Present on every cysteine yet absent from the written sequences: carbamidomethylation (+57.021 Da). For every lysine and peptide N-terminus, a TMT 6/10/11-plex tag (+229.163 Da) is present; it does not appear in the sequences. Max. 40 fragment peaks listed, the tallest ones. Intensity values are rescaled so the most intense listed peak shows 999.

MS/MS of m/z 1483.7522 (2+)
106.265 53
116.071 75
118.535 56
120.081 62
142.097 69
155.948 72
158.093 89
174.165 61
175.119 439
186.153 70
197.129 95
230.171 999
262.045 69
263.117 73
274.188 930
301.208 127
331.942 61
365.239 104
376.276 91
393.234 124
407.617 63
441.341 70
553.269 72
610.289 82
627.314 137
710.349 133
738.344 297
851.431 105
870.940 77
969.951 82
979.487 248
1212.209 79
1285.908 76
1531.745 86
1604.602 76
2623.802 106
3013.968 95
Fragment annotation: 175.12 y1 +R, 274.19 y2 +V, 393.23 b1 +Y, 553.27 b2 +C, 610.29 b3 +G, 738.34 b4 +Q, 851.43 b5 +L, 979.49 b6 +Q, 158.09 y1-NH3, 365.24 a1, 710.35 a4, 230.17 whole tag
Proposed peptide: YCGQLQMIQEQISNLEAQITDVR
Confidence: 0.90
Mods: only the fixed ones; Molecular formula: C123[13C]4H209N34[15N]O42S2; Mass error: +2.0 ppm; Cleavages seen: 8 of 22; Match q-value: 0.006; Source protein: Keratin, type I cytoskeletal 9 (KRT9, P35527); Organism: Homo sapiens

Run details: Organism(s): Mus musculus. Proteins were cut into peptides with trypsin. Mass spectrometer: Q Exactive. Fragmentation method: HCD.